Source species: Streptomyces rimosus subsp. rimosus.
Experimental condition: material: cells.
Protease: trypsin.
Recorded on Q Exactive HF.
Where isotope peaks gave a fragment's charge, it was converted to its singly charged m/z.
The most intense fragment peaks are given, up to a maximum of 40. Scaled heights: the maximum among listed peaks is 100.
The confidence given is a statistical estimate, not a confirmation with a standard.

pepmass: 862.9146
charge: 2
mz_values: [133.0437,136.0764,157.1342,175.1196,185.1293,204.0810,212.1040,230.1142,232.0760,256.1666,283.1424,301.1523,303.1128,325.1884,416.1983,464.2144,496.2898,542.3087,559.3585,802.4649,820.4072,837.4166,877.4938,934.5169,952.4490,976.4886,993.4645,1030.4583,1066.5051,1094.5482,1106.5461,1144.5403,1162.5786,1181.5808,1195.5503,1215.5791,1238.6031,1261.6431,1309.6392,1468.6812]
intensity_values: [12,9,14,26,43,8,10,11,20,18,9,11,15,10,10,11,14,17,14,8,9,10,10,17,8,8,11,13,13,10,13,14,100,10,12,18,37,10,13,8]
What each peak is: 496.2898: y4, 877.4938: y8, 934.5169: y9 +G, 1094.5482: y10 +C(+57.02), 1181.5808: y11 +S, 1238.6031: y12 +G, 1309.6392: y13 +A, 185.1293: b2 +LA, 256.1666: b3 +A, 416.1983: b4 +C(+57.02), 157.1342: a2, 212.1040: int. GPG, 303.1128: int. AAC(+57.02), 133.0437: imm(C(cam))
Possible identities:
- LAAC(+57.02)AGSC(+57.02)GPGNLHLIN (prob. 99%)
Elemental formula: C71H117N23O23S2 | Precursor error: +0.7 ppm | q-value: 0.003 | Protein match: Pyruvate dehydrogenase (Ubiquinone) (poxB, A0ABY3YVT6) | Taxon: Streptomyces rimosus | Order taken from the database: L1-A2, P10-L13, H14-N17